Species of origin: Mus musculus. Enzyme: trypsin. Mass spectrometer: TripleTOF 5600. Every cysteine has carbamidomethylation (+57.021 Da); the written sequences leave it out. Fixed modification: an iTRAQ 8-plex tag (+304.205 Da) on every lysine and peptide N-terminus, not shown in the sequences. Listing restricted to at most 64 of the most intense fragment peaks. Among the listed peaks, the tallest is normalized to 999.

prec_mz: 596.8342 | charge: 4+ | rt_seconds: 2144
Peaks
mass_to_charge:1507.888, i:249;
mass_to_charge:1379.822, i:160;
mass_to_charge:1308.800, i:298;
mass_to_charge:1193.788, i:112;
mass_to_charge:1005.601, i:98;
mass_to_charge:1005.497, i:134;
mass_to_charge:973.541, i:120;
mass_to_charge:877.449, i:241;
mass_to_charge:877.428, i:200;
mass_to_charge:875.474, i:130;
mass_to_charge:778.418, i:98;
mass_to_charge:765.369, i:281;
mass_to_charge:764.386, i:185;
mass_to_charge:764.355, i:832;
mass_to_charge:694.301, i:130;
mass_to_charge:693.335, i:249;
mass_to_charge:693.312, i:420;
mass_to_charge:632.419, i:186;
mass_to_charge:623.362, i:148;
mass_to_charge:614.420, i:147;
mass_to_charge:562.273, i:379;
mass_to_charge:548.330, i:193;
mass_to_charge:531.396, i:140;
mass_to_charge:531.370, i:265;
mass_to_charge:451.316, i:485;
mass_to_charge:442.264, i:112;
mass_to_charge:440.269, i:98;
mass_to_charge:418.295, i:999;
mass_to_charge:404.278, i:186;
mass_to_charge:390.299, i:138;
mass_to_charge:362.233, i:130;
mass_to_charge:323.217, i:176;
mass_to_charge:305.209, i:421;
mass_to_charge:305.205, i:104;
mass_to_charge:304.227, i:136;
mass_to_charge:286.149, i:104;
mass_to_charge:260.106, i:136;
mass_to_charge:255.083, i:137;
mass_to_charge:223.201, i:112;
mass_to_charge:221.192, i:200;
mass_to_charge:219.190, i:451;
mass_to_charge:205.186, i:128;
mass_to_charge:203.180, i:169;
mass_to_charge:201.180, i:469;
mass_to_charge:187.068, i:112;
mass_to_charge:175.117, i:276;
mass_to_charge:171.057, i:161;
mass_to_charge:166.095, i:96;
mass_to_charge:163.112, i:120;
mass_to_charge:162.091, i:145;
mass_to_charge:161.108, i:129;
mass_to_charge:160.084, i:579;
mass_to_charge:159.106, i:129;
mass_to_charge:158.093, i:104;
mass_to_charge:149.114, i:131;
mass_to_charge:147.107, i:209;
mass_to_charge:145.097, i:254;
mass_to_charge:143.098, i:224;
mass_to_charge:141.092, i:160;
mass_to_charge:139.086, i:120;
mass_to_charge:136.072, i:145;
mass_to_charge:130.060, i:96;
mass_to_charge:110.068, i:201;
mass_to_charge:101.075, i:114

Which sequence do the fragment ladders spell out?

Precursor: m/z 596.8342; charge: 4+; neutral mass: 2383.308 Da.

The y series is read from the C-terminus and starts from water plus a proton (19.018):
y1 175.117: +156.099 = R
y(n) 562.273: +387.156 = a gap (residues unknown)
y(n) 693.312: +131.039 = M
y(n) 764.355: +71.043 = A
y(n) 877.428: +113.073 = L/I
y(n) 1005.497: +128.069 = Q
Subtracting the last y ion from MH+: 1378.82 = a gap (residues unknown)

We read the b series from the N-terminus, starting from a proton (1.007):
b1 418.295: +417.288 = L/I with the terminal +304.21
b2 531.370: +113.075 = L/I
b3 632.419: +101.049 = T
b(n) 1308.800: +676.381 = a gap (residues unknown)
b(n) 1379.822: +71.022 = A
b(n) 1507.888: +128.066 = Q

Result: LLT<676.381>AQLAM<387.156>R, incomplete where a mass is shown. I and L are not distinguished.

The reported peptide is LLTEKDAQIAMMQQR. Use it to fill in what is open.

676.381: EK[iTRAQ8plex]D, 676.370 by calculation
387.156: MQQ, 387.158 by calculation
Its calculated mass is 2383.318 Da, and the precursor gives 2383.308.

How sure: 99%
Interpreted peaks: {"418.295": "b1", "764.355": "y6", "305.209": "tag ion", "693.312": "y5", "562.273": "y4", "1308.800": "b6", "175.117": "y1", "531.370": "b2", "1507.888": "b8", "877.428": "y7", "632.419": "b3", "1379.822": "b7", "614.420": "b3-H2O", "390.299": "a1", "1005.497": "y8", "1193.788": "b5", "286.149": "y2-NH3", "158.093": "y1-NH3", "778.418": "TEKD internal"}